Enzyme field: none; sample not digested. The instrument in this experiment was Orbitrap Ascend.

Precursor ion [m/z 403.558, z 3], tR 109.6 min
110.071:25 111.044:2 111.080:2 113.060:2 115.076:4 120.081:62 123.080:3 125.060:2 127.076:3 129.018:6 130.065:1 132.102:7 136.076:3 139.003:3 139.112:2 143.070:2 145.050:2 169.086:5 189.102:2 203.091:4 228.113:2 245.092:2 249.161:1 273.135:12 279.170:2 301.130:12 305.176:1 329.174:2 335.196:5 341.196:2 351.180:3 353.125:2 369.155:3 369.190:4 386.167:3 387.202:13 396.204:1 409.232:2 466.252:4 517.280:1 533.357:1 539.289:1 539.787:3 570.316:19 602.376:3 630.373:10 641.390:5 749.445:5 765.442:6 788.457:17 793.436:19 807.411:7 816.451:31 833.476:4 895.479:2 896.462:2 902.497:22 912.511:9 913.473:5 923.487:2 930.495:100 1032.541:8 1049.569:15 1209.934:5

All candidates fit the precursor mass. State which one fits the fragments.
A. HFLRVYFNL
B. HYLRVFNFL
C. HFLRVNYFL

B, that is, HYLRVFNFL.

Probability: 99%
Peak assignments: 110.07: imm H, 120.08: imm F, 132.10: y1, 136.08: imm Y, 273.14: a2, 279.17: y2, 301.13: b2, 335.20: b5 2+, 396.20: b3-H2O, 539.29: b8 2+, 570.32: b4, 788.46: a6, 816.45: b6, 902.50: a7, 913.47: b7-NH3, 930.50: b7